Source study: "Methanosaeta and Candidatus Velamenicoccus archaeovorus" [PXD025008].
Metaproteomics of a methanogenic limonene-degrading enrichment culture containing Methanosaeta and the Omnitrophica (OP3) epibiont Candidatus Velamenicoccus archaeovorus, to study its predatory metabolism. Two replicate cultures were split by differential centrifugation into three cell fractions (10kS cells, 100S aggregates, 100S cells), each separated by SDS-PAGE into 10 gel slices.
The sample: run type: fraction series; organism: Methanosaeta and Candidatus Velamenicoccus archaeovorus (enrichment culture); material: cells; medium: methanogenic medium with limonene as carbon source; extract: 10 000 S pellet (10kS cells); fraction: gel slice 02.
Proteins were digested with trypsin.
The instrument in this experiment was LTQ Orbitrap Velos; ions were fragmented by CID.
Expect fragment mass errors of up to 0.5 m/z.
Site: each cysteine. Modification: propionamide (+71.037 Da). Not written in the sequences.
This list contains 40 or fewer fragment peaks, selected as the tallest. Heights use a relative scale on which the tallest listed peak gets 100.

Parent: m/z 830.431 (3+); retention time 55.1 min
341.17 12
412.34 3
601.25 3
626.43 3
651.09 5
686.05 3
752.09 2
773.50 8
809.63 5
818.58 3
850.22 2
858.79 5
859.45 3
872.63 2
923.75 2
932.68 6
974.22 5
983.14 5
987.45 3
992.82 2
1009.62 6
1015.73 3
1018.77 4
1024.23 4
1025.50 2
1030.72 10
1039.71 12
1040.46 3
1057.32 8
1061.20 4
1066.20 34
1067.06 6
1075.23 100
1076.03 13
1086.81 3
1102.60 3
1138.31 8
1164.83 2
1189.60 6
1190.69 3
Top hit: ITDISRPTTTDVSDDVFTIAPPK [99%]
Modifications: none; Elemental formula: C109H177N27O39; Theoretical neutral mass: 2488.2697 Da; Matched intensity: 75%; Bond coverage: 12 of 22; Neutral mass: 2488.271 Da
Peak identities:
m/z 341.17: y3
m/z 412.34: y4
m/z 626.43: y6
m/z 773.50: y7
m/z 872.63: y8
m/z 987.45: y9
m/z 1102.60: y10
m/z 1189.60: y11
m/z 1024.23: y19 2+
m/z 1138.31: y21 2+
m/z 601.25: b11 2+
m/z 651.09: b12 2+
m/z 752.09: b14 2+
m/z 809.63: b15 2+
m/z 932.68: b17 2+
m/z 983.14: b18 2+
m/z 1039.71: b19 2+
m/z 1075.23: b20 2+
m/z 1030.72: b19-H2O 2+
m/z 1066.20: b20-H2O 2+
m/z 1190.69: y11 M+1